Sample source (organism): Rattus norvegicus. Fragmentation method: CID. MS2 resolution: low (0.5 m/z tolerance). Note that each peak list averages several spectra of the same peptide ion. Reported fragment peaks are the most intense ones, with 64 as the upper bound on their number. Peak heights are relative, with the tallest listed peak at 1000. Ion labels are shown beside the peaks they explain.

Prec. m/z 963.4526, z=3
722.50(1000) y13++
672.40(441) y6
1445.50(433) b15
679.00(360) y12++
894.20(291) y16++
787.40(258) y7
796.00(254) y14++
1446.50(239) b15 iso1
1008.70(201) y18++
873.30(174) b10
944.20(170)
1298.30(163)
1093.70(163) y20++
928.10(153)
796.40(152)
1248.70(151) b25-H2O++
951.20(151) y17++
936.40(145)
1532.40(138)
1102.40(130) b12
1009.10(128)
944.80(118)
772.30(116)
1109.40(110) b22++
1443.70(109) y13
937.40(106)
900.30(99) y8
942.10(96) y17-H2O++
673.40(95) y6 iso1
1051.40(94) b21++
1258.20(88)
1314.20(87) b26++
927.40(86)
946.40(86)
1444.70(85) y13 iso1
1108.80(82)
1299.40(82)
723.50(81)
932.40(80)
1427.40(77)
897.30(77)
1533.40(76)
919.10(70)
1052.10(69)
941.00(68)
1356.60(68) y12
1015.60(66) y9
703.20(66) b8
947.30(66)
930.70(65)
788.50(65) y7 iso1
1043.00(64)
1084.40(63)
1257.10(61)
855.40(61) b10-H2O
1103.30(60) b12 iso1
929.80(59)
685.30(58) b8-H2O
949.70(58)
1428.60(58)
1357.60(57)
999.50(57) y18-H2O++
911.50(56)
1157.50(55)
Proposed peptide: DVASDSGAGIDNPVFSPDEDLDPSILSR, 0.90
Modifications: none
Molecular formula: C122H190N32O49
Intensity explained: 64%
Protein: Sodium/hydrogen exchanger 3 (Slc9a3, P26433)
Location: 740-767